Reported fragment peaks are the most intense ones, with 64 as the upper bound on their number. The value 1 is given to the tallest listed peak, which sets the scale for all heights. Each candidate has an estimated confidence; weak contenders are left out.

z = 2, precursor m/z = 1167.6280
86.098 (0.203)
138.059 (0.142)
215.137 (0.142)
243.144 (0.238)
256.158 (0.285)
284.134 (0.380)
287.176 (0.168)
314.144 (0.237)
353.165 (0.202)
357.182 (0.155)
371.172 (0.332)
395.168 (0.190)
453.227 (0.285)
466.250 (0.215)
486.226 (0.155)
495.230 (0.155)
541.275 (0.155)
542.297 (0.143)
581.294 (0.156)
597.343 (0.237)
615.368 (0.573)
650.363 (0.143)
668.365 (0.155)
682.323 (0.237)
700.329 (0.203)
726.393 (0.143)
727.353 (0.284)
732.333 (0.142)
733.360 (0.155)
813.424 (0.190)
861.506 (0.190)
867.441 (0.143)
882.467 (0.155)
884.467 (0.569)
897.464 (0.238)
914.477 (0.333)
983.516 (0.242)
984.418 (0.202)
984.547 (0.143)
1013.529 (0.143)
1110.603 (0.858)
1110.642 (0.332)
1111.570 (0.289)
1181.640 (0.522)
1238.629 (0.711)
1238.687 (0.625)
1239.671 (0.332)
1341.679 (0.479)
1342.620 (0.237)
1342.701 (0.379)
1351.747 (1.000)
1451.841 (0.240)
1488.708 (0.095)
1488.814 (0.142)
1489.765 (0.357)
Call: TDPWSLLAVLGAPVPSDLQAQR
Conf.: highly likely, 90%
Other possibilities: none
Mods: none; Elemental formula: C105H168N28O32; Monoisotopic mass: 2333.2379 Da; Precursor error: +1.5 ppm; Explained intensity: 47%; Bonds covered: 11 of 21; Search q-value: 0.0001; Protein's organism: Homo sapiens; Neutral mass: 2333.241 Da; Residues whose order the peaks leave open: T1-P3, W4-L6, P15-D17, L18-R22
Ions assigned: 86.098: Imm-L/I, 314.144: b3, 353.165: internal PWS-H2O, 357.182: y3-NH3, 371.172: internal PWS, 597.343: internal PWSLL, 615.368: y5, 682.323: b6-H2O, 700.329: b6, 813.424: b7, 884.467: b8, 897.464: y8-NH3, 914.477: y8, 983.516: b9, 1013.529: y9, 1110.603: y10, 1181.640: y11, 1238.629: y12, 1351.747: y13

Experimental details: The sample is from Homo sapiens. Proteolytic enzyme: trypsin. The peptides were measured on TripleTOF 5600.